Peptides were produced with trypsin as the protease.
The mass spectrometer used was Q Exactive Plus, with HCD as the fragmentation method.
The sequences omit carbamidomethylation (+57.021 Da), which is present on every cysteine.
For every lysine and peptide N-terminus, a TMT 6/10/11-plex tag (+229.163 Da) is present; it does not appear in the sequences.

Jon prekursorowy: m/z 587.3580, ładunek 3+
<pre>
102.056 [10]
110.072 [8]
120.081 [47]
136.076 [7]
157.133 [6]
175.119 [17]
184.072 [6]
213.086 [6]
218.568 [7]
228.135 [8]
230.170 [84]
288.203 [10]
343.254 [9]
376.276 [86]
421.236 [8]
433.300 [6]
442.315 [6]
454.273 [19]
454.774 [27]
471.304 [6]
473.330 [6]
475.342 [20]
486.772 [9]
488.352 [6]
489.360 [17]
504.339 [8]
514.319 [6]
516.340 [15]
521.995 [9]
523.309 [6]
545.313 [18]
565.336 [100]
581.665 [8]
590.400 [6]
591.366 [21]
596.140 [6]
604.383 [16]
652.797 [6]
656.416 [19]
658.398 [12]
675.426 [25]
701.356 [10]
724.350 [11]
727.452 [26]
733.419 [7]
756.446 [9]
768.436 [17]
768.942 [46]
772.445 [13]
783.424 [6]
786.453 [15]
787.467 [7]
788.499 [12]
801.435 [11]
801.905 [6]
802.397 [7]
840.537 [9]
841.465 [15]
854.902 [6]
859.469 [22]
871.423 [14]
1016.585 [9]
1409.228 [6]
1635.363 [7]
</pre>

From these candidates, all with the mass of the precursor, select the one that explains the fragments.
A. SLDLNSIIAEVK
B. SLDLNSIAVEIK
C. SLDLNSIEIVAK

A: SLDLNSIIAEVK. Per candidate, the matched b and y ions number 9 for A, 7 for B and 6 for C.

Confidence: 99%
Fragment ions:
| m/z | ion |
|---|---|
| 102.06 | immonium E |
| 230.17 | tag ion |
| 376.28 | y1+ |
| 475.34 | y2+ |
| 545.31 | b3+ |
| 604.38 | y3+ |
| 658.40 | b4+ |
| 675.43 | y4+ |
| 772.45 | b5+ |
| 788.50 | y5+ |
| 841.47 | b6-H2O+ |
| 859.47 | b6+ |